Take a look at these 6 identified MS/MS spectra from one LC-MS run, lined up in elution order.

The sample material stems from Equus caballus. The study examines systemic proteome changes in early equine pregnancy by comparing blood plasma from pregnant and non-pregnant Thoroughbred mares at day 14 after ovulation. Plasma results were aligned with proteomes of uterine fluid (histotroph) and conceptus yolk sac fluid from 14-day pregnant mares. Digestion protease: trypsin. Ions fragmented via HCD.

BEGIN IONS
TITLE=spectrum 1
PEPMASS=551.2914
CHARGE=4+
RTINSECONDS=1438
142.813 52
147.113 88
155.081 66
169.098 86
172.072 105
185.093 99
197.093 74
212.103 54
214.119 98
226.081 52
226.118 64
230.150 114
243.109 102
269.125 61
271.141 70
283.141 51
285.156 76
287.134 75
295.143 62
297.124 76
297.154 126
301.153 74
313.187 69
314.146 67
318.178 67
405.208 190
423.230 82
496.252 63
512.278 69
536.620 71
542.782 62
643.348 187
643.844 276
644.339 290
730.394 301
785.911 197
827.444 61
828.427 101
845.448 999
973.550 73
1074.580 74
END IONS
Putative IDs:
#1 VNGAATTQGVQTTKPSKQSNGK - 90%
Formula: C90H156N30O34; Calculated monoisotopic mass: 2201.1400 Da; Precursor mass error: -1.6 ppm; Source protein: Immmunoglobulin lambda light chain variable region (IGL, A0A0A1E6M0); Residues: 175-196
Peaks accounted for: 147.113: y1; 172.072: internal-NG; 185.093: internal-PS; 197.093: b2-17; 214.119: b2; 230.150: internal-TK; 243.109: internal-NGA; 269.125: internal-TQG-18; 271.141: b3; 285.156: internal-QGV; 287.134: internal-TQG; 301.153: y3-17; 313.187: internal-KPS; 314.146: internal-NGAA; 318.178: y3; 405.208: y4; 423.230: y8^2+; 496.252: b6-18; 643.348: y6-18; 643.844: y12-17^2+; 644.339: y6-17; 730.394: y14^2+; 785.911: y15-17^2+; 827.444: y8-18; 828.427: y8-17; 845.448: y8; 973.550: y9; 1074.580: y10

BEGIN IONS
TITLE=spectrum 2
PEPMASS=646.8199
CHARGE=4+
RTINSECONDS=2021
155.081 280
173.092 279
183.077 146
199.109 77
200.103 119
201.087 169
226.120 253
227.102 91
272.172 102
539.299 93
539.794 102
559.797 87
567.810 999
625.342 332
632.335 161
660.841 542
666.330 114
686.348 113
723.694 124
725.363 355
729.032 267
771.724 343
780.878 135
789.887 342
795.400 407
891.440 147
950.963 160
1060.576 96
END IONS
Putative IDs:
#1 EAAQQRPAGPEEGEGPAQRPQQPR - 99%
Formula: C106H170N38O38; Calculated monoisotopic mass: 2583.2538 Da; Precursor mass error: -1.3 ppm; Source protein: Golgi integral membrane protein 4 (GOLIM4, F6YLI8); Residues: 464-487
Peaks accounted for: 155.081: internal-GP; 173.092: a2; 183.077: b2-18; 199.109: internal-PE-28; 200.103: internal-AQ; 201.087: b2; 226.120: internal-PQ; 227.102: internal-PE; 272.172: y2; 539.299: y9^2+; 567.810: y10^2+; 625.342: y5; 632.335: y11^2+; 660.841: y12^2+; 666.330: b6-18; 686.348: y19^3+; 725.363: y13^2+; 729.032: y20^3+; 771.724: y21^3+; 780.878: y14-18^2+; 789.887: y14^2+; 795.400: y22^3+; 891.440: b9-18; 950.963: y18^2+

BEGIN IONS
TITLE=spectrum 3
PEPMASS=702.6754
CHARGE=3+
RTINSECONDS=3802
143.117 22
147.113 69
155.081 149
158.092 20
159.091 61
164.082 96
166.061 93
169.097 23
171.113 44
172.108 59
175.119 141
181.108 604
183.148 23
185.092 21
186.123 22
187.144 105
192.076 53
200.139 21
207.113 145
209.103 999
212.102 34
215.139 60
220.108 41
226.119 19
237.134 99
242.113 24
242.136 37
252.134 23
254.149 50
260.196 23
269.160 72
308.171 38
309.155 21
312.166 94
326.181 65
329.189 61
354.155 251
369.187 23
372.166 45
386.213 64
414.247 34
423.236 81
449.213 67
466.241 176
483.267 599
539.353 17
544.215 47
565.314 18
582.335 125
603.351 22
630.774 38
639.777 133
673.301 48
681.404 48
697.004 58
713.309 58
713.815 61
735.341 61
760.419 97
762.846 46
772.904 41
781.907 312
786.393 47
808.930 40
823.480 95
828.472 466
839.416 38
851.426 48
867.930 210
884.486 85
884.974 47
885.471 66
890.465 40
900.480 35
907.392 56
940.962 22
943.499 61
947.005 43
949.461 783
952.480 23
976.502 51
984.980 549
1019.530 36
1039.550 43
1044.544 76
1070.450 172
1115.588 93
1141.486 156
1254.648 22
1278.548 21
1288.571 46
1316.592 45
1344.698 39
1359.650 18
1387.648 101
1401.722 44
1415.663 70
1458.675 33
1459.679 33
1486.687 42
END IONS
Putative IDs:
#1 HAYGDQYRATDFVVPGPGR - 99%
Formula: C94H136N28O28; Calculated monoisotopic mass: 2105.0079 Da; Precursor mass error: -1.7 ppm; Source protein: isocitrate dehydrogenase (NADP(+)) (IDH1, A0A9L0TM63); Residues: 360-378
Peaks accounted for: 155.081: internal-PG; 158.092: y1-17; 175.119: y1; 181.108: a2; 209.103: b2; 212.102: internal-GPG; 242.136: y5^2+; 252.134: internal-PGP; 254.149: internal-VPG; 309.155: internal-PGPG; 312.166: y3-17; 329.189: y3; 354.155: b3-18; 369.187: y4-17; 372.166: b3; 386.213: y4; 466.241: y5-17; 483.267: y5; 544.215: b5; 565.314: y6-17; 582.335: y6; 630.774: b11-18^2+; 639.777: b11^2+; 681.404: y7; 697.004: precursor-17^3+; 713.309: b12^2+; 713.815: b12^2+ isotope; 762.846: b13^2+; 772.904: y14-18^2+; 781.907: y14^2+; 828.472: y8; 839.416: y15^2+; 867.930: y16^2+; 943.499: y9; 949.461: y17^2+; 984.980: y18^2+; 1044.544: y10; 1115.588: y11; 1254.648: y12-17; 1278.548: b11

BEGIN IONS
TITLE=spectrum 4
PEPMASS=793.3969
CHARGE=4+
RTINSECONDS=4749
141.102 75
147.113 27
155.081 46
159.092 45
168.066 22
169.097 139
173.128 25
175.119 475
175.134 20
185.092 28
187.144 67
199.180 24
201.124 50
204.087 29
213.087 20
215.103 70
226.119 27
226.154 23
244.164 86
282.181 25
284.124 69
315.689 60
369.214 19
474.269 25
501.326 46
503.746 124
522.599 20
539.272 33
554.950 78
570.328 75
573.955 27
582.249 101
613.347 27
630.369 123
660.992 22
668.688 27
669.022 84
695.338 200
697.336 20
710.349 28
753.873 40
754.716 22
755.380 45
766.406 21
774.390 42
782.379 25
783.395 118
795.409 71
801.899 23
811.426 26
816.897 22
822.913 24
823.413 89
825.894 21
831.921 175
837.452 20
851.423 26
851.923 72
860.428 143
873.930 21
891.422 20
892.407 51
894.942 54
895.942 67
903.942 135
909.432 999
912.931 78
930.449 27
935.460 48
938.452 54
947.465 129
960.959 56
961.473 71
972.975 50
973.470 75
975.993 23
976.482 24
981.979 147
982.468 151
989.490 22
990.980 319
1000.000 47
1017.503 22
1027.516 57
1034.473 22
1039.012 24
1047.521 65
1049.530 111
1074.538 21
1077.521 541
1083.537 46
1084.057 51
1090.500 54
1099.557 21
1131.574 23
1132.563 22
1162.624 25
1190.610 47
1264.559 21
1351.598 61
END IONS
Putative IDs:
#1 RYMMIVDPAISSSGPPGSYRPYDEGLRR - 99%
Formula: C138H216N40O42S2; Calculated monoisotopic mass: 3169.5437 Da; Precursor mass error: +4.7 ppm; Source protein: Lysosomal alpha-glucosidase (GAA, F6W5W1); Residues: 457-484
Peaks accounted for: 141.102: internal-PA-28; 155.081: internal-GP; 169.097: internal-PA; 173.128: internal-IS-28; 175.119: y1; 185.092: internal-DP-28; 201.124: internal-IS; 213.087: internal-DP; 215.103: internal-VD; 282.181: internal-PAI; 284.124: internal-DPA; 315.689: y5^2+; 369.214: internal-PAIS; 501.326: y4; 503.746: b8^2+; 522.599: y13^3+; 554.950: y14^3+; 573.955: y15^3+; 582.249: b4; 613.347: y5-17; 630.369: y5; 660.992: y18^3+; 695.338: b5; 754.716: y21^3+; 774.390: y13-18^2+; 783.395: y13^2+; 822.913: y14-18^2+; 823.413: y14-17^2+; 831.921: y14^2+; 851.423: y15-18^2+; 851.923: b16^2+; 860.428: y15^2+; 891.422: b7-18; 892.407: b7-17; 894.942: y16-18^2+; 903.942: y16^2+; 909.432: b7; 938.452: y17-18^2+; 947.465: y17^2+; 981.979: y18-18^2+; 982.468: y18-17^2+; 990.980: y18^2+; 1039.012: y19-17^2+; 1047.521: y19^2+; 1049.530: a9; 1077.521: b9; 1083.537: b20^2+; 1131.574: y21^2+; 1190.610: b10

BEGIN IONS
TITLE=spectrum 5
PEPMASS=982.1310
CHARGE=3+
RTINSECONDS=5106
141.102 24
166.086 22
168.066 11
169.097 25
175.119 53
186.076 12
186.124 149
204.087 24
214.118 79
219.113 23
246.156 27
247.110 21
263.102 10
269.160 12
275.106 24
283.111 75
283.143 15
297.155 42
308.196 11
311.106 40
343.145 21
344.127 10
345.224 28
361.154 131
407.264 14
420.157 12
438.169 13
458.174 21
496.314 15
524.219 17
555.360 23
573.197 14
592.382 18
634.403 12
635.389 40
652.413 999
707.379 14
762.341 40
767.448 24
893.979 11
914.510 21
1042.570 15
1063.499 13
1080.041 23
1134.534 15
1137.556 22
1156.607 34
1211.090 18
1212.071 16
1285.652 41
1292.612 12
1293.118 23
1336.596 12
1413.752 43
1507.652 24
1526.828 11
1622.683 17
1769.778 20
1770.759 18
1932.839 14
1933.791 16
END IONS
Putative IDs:
#1 NVM(ox)YFDGNSDASTIKENQFDPPIVAR - 99%
Formula: C128H194N34O44S; Calculated monoisotopic mass: 2943.3709 Da; Precursor mass error: +0.1 ppm; Source protein: Coagulation factor V (F5, F7DZ01); Residues: 2056-2081
Peaks accounted for: 175.119: y1; 186.124: a2; 214.118: b2; 246.156: y2; 247.110: internal-VM(ox); 263.102: internal-FD; 283.111: internal-M(ox)Y-28; 297.155: b3-64; 308.196: internal-PPI; 311.106: internal-M(ox)Y; 343.145: b3-18; 344.127: b3-17; 345.224: y3; 361.154: b3; 407.264: internal-PPIV; 458.174: internal-M(ox)YF; 524.219: b4; 555.360: y5; 573.197: internal-M(ox)YFD; 635.389: y6-17; 652.413: y6; 707.379: y12^2+; 767.448: y7; 914.510: y8; 1042.570: y9; 1080.041: y20^2+; 1137.556: y21^2+; 1156.607: y10; 1211.090: y22^2+; 1285.652: y11; 1292.612: y23^2+; 1293.118: y23^2+ isotope; 1413.752: y12; 1526.828: y13; 1770.759: b16-18

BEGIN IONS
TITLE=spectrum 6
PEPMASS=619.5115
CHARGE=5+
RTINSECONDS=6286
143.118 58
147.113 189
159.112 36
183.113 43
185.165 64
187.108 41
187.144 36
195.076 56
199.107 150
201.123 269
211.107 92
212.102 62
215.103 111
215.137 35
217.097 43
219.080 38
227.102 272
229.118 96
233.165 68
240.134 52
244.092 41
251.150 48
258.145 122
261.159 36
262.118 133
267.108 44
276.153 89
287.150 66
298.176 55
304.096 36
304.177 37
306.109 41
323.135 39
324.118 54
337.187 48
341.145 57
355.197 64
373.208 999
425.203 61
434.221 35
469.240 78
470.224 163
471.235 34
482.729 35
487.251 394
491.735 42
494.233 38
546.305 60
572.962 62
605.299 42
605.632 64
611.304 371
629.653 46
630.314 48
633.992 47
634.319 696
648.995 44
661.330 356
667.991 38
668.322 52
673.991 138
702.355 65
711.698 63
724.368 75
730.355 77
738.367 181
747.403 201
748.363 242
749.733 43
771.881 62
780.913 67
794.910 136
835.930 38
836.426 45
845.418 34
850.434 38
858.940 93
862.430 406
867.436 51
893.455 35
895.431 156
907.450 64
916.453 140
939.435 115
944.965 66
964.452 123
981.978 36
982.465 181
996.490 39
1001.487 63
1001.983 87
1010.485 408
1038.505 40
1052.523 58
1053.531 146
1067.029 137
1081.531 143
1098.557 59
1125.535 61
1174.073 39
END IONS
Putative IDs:
#1 FRIEDSFSVKEHLQDMGLVDLFNPEK - 99%
Formula: C139H213N35O43S; Calculated monoisotopic mass: 3092.5277 Da; Precursor mass error: -2.1 ppm; Source protein: Antithrombin-III (SERPINC1, A0A9L0S3J2); Residues: 417-442
Peaks accounted for: 147.113: y1; 187.108: y3^2+; 199.107: internal-PE-28; 201.123: internal-DL-28; 212.102: internal-NP; 215.103: internal-VD; 227.102: internal-PE; 229.118: internal-DL; 233.165: internal-LF-28; 244.092: internal-QD; 251.150: internal-HL; 258.145: y2-18; 261.159: internal-LF; 262.118: internal-FN; 267.108: internal-EH; 276.153: y2; 287.150: b2-17; 304.096: internal-DMG; 304.177: b2; 323.135: internal-NPE-18; 341.145: internal-NPE; 355.197: y3-18; 373.208: y3; 469.240: y4-18; 470.224: y4-17; 482.729: b8-18^2+; 487.251: y4; 491.735: b8^2+; 494.233: internal-HLQD; 546.305: b4; 572.962: b14^3+; 611.304: b15^3+; 634.319: y5; 661.330: b5; 673.991: b17^3+; 730.355: b6-18; 738.367: b12^2+; 747.403: y6; 748.363: b6; 794.910: b13^2+; 858.940: b14^2+; 862.430: y7; 867.436: a7; 895.431: b7; 907.450: b15-18^2+; 916.453: b15^2+; 964.452: b8-18; 981.978: b16^2+; 982.465: b8; 1001.487: b17-18^2+; 1001.983: b17-18^2+ isotope; 1010.485: b17^2+; 1053.531: a9; 1067.029: b18^2+; 1081.531: b9; 1174.073: b20^2+